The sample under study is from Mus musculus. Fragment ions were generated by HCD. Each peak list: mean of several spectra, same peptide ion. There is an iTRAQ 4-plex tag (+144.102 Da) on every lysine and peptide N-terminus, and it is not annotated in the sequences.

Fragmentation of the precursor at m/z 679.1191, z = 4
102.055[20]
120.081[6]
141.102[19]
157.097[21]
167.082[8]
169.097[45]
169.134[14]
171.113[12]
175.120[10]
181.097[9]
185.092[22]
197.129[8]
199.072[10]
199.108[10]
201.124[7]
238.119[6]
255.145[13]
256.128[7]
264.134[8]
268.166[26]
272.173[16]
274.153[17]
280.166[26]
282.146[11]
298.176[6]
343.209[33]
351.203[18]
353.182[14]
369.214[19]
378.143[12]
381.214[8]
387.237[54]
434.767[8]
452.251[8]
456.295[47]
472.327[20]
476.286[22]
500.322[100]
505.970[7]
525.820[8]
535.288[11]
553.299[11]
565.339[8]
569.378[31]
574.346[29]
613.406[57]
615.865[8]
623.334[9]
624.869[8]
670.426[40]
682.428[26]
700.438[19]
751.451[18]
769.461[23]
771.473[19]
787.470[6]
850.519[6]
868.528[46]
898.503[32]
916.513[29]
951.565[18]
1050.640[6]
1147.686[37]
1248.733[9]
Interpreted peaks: 175.120 (y1) | 272.173 (y2) | 343.209 (y3) | 456.295 (y4) | 569.378 (y5) | 670.426 (y6) | 771.473 (y7) | 868.528 (y8) | 434.767 (y8^2) | 623.334 (y11^2) | 274.153 (b1) | 387.237 (b2) | 500.322 (b3) | 613.406 (b4) | 700.438 (b5) | 787.470 (b6) | 916.513 (b7) | 255.145 (y2-NH3) | 850.519 (y8-H2O) | 951.565 (y9-H3PO4) | 476.286 (y9-H3PO4^2) | 1050.640 (y10-H3PO4) | 525.820 (y10-H3PO4^2) | 1147.686 (y11-H3PO4) | 574.346 (y11-H3PO4^2) | 1248.733 (y12-H3PO4) | 624.869 (y12-H3PO4^2) | 682.428 (b5-H2O) | 769.461 (b6-H2O) | 898.503 (b7-H2O) | 472.327 (a3) | 141.102 (internal-PA-CO) | 157.097 (internal-PS-CO) | 167.082 (internal-PS-H2O) | 169.097 (internal-PA) | 169.134 (internal-PV-CO) | 171.113 (internal-AV) | 181.097 (internal-TP-H2O) | 185.092 (internal-PS) | 197.129 (internal-PV) | 199.108 (internal-TP) | 201.124 (internal-LS) | 238.119 (internal-SPA-H2O) | 256.128 (internal-SPA) | 264.134 (internal-PSP-H2O) | 268.166 (internal-PAV) | 280.166 (internal-VTP-H2O) | 282.146 (internal-PSP) | 298.176 (internal-VTP) | 353.182 (internal-PSPA) | 369.214 (internal-PAVT) | 378.143 (internal-PVT(ph)) | 452.251 (internal-PSPAV) | 553.299 (internal-PSPAVT) | 565.339 (internal-PAVTPV) | 102.055 (immonium E)
Match: ELILSSEPSPAVTPVT(ph)PTTLIAPR
Match confidence: very high
Other candidates: n/a
Mods: phosphorylation on T16; Elemental formula: C116[13C]3H202N28[15N]O40P; Share of listed intensity explained: 93%; Protein match: Sorting nexin-2 (Snx2, Q9CWK8); Position in protein: 89-112; Protein's organism: Mus musculus; Residues the ladder does not order: P8-T13, P14-T16